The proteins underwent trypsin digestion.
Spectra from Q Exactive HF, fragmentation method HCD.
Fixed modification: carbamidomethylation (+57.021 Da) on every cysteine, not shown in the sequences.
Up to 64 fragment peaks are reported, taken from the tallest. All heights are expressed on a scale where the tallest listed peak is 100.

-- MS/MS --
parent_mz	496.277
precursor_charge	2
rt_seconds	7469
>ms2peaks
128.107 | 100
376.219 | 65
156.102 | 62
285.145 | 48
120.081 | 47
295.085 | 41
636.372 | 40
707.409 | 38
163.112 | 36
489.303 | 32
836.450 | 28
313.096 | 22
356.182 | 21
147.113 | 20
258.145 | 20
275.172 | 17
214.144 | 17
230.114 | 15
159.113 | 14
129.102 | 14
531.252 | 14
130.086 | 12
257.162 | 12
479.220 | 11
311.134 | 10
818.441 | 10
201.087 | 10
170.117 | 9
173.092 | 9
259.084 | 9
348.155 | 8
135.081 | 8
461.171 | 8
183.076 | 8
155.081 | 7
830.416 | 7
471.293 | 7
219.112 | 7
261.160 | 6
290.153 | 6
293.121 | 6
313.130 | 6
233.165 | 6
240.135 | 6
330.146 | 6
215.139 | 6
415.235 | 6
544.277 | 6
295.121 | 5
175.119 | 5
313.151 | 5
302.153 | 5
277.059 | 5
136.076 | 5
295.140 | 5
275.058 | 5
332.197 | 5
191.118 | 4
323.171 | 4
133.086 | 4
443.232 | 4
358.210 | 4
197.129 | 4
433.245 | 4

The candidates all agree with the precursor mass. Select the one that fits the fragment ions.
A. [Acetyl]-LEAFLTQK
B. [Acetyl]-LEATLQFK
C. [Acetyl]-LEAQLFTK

Answer: A

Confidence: 90%
Peak annotations: 120.081: imm F; 128.107: a1; 129.102: y1-H2O; 130.086: y1-NH3; 147.113: y1; 156.102: b1; 173.092: int(EA-CO); 183.076: int(EA-H2O); 191.118: int(AF-CO); 197.129: int(LT-H2O); 201.087: int(EA); 215.139: int(LT); 219.112: int(AF); 230.114: int(TQ); 233.165: int(FL-CO); 257.162: y2-H2O; 258.145: y2-NH3; 261.160: int(FL); 275.172: y2; 285.145: b2; 330.146: int(EAF-H2O); 332.197: int(AFL); 348.155: int(EAF); 356.182: b3; 358.210: y3-H2O; 376.219: y3; 433.245: int(AFLT); 471.293: y4-H2O; 489.303: y4; 636.372: y5; 707.409: y6; 818.441: y7-H2O; 836.450: y7